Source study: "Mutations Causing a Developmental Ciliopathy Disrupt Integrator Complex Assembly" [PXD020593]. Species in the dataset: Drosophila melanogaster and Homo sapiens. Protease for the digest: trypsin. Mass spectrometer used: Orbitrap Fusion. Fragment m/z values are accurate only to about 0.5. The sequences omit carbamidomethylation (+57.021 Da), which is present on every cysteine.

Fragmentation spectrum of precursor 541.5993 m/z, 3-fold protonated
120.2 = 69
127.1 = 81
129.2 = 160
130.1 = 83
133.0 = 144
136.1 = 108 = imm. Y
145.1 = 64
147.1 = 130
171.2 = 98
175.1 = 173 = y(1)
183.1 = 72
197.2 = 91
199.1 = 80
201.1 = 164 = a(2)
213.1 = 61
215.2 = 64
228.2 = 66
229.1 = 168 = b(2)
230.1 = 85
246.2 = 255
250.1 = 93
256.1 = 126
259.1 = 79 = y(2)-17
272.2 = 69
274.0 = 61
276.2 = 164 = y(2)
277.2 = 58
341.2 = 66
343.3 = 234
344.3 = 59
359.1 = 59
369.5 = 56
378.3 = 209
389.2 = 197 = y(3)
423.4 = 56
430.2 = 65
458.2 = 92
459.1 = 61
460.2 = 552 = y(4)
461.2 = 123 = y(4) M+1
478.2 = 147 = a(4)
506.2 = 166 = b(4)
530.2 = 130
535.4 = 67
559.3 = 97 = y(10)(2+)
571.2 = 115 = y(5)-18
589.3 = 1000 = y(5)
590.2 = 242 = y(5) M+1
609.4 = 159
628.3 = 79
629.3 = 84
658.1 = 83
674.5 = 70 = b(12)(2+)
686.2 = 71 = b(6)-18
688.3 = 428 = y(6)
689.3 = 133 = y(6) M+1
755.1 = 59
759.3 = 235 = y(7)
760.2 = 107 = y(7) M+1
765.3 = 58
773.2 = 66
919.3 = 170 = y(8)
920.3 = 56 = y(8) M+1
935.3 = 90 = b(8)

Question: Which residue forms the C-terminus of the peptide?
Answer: Arginine (R).

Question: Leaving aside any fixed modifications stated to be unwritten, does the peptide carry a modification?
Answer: No, nothing to report.

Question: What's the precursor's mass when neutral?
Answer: 1621.776 Da, which is the difference m/z − 1.00728 multiplied by 3.

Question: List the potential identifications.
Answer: LDNYPTCAVEALTR
Estimated probability: 0.99
Other possibilities: none in contention

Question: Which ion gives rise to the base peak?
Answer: m/z 589.3: y(5), the last 5 residues (EALTR), charge 1+.

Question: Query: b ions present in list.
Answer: b2, b4, b8 and b12.

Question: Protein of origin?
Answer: Integrator complex subunit 15 (IntS15, Q9VPF9, Drosophila melanogaster), residues 19 to 32.

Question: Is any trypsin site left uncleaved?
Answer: There are none.